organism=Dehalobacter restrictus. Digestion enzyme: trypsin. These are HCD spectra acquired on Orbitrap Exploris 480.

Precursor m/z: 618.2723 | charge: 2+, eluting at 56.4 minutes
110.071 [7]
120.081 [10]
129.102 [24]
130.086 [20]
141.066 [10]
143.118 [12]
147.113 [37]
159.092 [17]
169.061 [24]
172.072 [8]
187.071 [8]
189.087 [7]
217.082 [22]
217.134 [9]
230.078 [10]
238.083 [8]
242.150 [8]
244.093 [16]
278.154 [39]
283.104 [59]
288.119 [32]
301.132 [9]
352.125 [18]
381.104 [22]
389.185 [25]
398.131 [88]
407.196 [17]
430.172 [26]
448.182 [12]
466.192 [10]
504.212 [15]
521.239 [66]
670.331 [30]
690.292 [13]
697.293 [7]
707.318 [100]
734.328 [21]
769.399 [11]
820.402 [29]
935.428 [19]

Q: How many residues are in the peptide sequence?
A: It has 10 residues.

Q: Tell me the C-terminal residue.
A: Residue: lysine (K).

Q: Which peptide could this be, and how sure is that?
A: EGNDLWNEMK
Estimated confidence: 99%

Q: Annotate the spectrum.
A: 147.113 y1; 278.154 y2; 407.196 y3; 521.239 y4; 707.318 y5; 820.402 y6; 935.428 y7; 187.071 b2; 129.102 y1-H2O; 130.086 y1-NH3; 389.185 y3-H2O; 504.212 y4-NH3; 690.292 y5-NH3; 169.061 b2-H2O; 283.104 b3-H2O; 398.131 b4-H2O; 697.293 b6-H2O; 172.072 internal GN; 230.078 internal ND; 244.093 internal NE; 301.132 internal WN; 430.172 internal WNE; 159.092 W immonium

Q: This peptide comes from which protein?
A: ATP synthase subunit beta (atpD, A0A857DMA9), residues 189 to 198.